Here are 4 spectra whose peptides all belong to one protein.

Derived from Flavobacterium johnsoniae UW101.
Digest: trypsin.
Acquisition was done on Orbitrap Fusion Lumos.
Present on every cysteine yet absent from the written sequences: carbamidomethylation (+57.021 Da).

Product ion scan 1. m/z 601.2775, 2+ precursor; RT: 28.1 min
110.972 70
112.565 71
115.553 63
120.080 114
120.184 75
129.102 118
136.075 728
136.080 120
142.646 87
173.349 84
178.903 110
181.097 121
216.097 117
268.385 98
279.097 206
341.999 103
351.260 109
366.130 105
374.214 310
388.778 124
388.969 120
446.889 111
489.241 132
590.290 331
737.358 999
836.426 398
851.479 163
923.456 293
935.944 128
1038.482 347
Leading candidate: YN(+0.98)SVFTDAQR 0.99
Matched peaks: 120.080 = immonium F, 136.075 = immonium Y, 279.097 = b2, 366.130 = b3, 374.214 = y3, 489.241 = y4, 590.290 = y5, 737.358 = y6, 836.426 = y7, 923.456 = y8, 1038.482 = y9

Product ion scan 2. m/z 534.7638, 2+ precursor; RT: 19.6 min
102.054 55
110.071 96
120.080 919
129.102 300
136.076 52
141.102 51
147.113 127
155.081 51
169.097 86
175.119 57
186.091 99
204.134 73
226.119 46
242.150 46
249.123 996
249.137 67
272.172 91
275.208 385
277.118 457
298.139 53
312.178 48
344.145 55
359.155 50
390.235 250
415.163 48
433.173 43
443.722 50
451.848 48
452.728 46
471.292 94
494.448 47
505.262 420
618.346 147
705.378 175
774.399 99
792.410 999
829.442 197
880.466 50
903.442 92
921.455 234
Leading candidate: FESSIN(+0.98)DKK 0.99
Matched peaks: 102.054 = immonium E, 120.080 = immonium F, 129.102 = y1-H2O, 147.113 = y1, 249.123 = a2, 275.208 = y2, 277.118 = b2, 344.145 = internal IN(+0.98)D, 359.155 = internal N(+0.98)DK, 390.235 = y3, 433.173 = b4-H2O, 505.262 = y4, 618.346 = y5, 705.378 = y6, 774.399 = y7-H2O, 792.410 = y7, 903.442 = y8-H2O, 921.455 = y8

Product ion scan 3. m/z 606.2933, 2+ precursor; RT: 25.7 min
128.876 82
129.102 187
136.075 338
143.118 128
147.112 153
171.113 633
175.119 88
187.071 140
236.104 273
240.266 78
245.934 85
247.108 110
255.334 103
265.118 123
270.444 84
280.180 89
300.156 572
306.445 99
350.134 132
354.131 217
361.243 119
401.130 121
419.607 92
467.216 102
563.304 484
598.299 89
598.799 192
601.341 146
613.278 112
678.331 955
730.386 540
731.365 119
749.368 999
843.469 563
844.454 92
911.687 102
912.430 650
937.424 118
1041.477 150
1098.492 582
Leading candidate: LGEYAN(+0.98)SDTIK 0.99
Matched peaks: 129.102 = y1-H2O, 136.075 = immonium Y, 143.118 = a2, 147.112 = y1, 171.113 = b2, 187.071 = internal GE, 300.156 = b3, 350.134 = internal GEY, 361.243 = y3, 563.304 = y5, 678.331 = y6, 731.365 = y7-H2O, 749.368 = y7, 912.430 = y8, 1041.477 = y9, 1098.492 = y10

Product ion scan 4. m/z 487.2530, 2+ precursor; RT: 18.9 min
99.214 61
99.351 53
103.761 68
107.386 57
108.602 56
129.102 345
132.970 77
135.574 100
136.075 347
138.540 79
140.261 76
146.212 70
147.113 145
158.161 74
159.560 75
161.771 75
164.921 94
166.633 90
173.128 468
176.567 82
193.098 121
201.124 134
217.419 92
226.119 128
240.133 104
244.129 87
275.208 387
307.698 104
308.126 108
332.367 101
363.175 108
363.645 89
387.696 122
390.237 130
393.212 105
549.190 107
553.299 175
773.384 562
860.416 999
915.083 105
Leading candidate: LSGYYDKK 0.99
Matched peaks: 129.102 = y1-H2O, 136.075 = immonium Y, 147.113 = y1, 173.128 = a2, 201.124 = b2, 240.133 = b3-H2O, 244.129 = internal DK, 275.208 = y2, 308.126 = internal SGY, 390.237 = y3, 553.299 = y4, 773.384 = y6, 860.416 = y7

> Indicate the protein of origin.
Uncharacterized protein (Fjoh_2067, A5FI73).

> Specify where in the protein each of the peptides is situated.
LSGYYDKK (60-67), FESSINDKK (487-495), YNSVFTDAQR (747-756), LGEYANSDTIK (910-920).

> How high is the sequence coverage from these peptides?
The peptides include 38 of the 1166 residues of the protein (3%).